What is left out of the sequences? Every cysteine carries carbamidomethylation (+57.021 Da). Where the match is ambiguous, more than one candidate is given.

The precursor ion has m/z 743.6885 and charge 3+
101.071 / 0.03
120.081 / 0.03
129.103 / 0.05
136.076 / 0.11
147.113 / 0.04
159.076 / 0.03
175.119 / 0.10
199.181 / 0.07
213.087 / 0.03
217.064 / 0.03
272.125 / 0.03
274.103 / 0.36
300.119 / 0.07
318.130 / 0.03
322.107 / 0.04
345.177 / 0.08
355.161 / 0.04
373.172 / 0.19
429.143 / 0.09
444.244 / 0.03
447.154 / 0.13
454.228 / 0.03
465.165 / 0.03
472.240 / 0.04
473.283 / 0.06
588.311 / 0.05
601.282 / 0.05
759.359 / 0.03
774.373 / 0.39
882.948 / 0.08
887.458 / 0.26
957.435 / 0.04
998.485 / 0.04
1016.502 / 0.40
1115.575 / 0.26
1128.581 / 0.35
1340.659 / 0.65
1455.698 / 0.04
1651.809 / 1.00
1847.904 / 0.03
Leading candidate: (ac)-TSSM(ox)IPVDPDKRDDIYYR
Confidence: 0.90
Lower-ranked matches: nothing close
PTMs: acetylation on the N-terminus and oxidation on M4; Theoretical neutral mass: 2228.0419 Da; Error: +0.8 ppm; Matched intensity: 56%; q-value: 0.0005; Source protein: Eukaryotic translation initiation factor 5, putative (Tb10.70.4880, Q38BW8); Residues: 2-19; Organism: Trypanosoma brucei
Ions assigned: 175.119 = y1, 1128.581 = y8, 1340.659 = y10, 1455.698 = y11, 1651.809 = y13, 882.948 = y14++, 318.130 = b3, 465.165 = b4, 774.373 = b7, 213.087 = b2-H2O, 300.119 = b3-H2O, 447.154 = b4-H2O, 322.107 = internal SSM(ox), 136.076 = immonium Y

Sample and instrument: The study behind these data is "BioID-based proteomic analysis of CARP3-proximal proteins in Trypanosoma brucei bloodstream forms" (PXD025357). Species sampled: Trypanosoma brucei. The proteins underwent trypsin digestion. The mass spectrometer used for acquisition was Q Exactive. Peaks come from MaxQuant's processed lists, in which most multiply charged fragments are given as 1+.